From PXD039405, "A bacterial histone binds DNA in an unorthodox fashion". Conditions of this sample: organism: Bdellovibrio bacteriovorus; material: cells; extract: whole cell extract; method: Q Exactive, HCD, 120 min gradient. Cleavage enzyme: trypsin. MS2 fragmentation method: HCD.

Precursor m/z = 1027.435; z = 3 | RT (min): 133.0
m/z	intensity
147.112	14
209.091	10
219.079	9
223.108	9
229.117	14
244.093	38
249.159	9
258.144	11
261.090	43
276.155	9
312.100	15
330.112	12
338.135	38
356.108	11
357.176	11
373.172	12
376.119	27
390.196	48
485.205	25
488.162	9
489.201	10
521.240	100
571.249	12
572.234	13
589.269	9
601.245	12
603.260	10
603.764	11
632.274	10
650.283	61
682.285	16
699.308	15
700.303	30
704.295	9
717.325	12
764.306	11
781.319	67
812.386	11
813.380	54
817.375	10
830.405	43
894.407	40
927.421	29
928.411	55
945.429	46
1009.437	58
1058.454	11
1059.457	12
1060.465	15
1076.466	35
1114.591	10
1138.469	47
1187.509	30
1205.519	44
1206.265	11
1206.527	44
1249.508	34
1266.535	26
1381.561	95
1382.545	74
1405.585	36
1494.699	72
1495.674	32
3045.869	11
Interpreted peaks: 521.240 y4, 1381.561 y11, 781.319 y6, 650.283 y5, 1009.437 y8, 928.411 b8-NH3, 813.380 b7-NH3, 390.196 y3, 1138.469 y9, 945.429 b8, 1206.527 b10 isotope, 1205.519 b10, 261.090 internal ME, 830.405 b7, 894.407 y7, 338.135 b3-NH3, 244.093 internal DQ, 1405.585 b12-H2O, 1076.466 b9, 1249.508 y10-NH3, 700.303 b6-NH3, 1187.509 b10-H2O, 927.421 b8-H2O, 376.119 internal DME, 1266.535 y10, 485.205 b4-NH3, 682.285 y11-H2O++, 699.308 b6-H2O, 1060.465 b9-NH3 isotope, 147.112 y1, 229.117 internal ID, 572.234 b5-NH3, 373.172 y3-NH3, 717.325 b6, 571.249 b5-H2O, 1059.457 b9-NH3, 764.306 y6-NH3, 357.176 internal QID, 812.386 b7-H2O, 1058.454 b9-H2O, 258.144 y2-H2O, 489.201 internal IDME, 209.091 b2-NH3, 632.274 y5-H2O, 276.155 y2, 589.269 b5, 219.079 internal MS, 488.162 internal DQED
Leading candidate: QPEFSQIDMEMSYIDQEDIMEMNEK [99%]
Mods: none
Chemical formula: C129H198N30O49S4
Calculated mass: 3079.2807 Da
Cleavages seen: 17 of 24
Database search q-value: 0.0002
From protein: Aspartate--tRNA(Asp/Asn) ligase (aspS, Q6MI59)
Location: 271-295
Order not fixed by the main ion series: Q1-S5, M11-I14